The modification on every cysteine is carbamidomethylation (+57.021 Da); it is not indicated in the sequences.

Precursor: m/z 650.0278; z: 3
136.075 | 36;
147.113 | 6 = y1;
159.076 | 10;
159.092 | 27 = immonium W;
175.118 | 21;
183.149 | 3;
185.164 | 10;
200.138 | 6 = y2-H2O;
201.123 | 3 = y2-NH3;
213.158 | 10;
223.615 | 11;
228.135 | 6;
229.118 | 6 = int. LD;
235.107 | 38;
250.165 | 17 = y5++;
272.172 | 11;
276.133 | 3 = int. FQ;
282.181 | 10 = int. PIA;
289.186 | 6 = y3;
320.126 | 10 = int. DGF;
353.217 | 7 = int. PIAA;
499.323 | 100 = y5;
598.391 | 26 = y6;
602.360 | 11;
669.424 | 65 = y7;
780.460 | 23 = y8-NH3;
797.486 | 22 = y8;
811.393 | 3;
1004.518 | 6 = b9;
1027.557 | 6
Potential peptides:
* GKSWLLDGFFQAVPIAAK	strong, 90%
PTMs: none; Intensity explained: 66%; Bonds covered: 7 of 17; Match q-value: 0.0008; Measured neutral mass: 1947.062 Da; Order taken from the database: G1-F9, P14-I15

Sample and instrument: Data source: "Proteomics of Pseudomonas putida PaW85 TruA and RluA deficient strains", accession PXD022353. Origin (species): Pseudomonas putida KT2440. Recorded for this sample: strain: PaW85 (KT2440 isogenic); material: whole cells; genotype: truA deletion; medium: M9 glucose + casamino acids; time: mid-log phase. Digestion protease: trypsin. Which instrument? LTQ Orbitrap XL.